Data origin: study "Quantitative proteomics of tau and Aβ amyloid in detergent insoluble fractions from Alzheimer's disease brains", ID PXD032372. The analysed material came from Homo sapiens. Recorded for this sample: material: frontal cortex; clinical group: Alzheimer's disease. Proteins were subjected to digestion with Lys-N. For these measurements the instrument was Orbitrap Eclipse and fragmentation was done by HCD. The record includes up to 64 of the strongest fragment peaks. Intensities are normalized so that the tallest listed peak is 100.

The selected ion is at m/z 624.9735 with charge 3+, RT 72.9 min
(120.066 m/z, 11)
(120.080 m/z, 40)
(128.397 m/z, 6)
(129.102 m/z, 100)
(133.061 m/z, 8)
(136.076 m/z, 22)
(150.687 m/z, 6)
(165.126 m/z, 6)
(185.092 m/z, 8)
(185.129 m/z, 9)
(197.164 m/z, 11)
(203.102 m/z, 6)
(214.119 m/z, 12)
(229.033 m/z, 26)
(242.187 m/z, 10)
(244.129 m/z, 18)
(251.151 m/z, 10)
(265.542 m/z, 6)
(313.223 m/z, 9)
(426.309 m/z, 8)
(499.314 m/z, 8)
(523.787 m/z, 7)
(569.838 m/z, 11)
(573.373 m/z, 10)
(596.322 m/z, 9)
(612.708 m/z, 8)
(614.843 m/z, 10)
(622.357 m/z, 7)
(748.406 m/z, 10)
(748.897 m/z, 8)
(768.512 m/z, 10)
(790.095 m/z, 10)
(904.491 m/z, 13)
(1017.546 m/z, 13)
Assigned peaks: 120.066 is y1+, 242.187 is b2+, 313.223 is b3+, 426.309 is b4+, 573.373 is b5+, 904.491 is b8+, 1017.546 is b9+, 120.080 is immonium F
Top candidate: KLAIFTDDIKM(ox)DSQMT
Est. probability: 0.50
Other candidates: KLAIFTDDIKMDSQM(ox)T (0.35)
The fragments leave the site open.
From protein: Syntaxin-1B (STX1B, P61266) | Residues: 172-187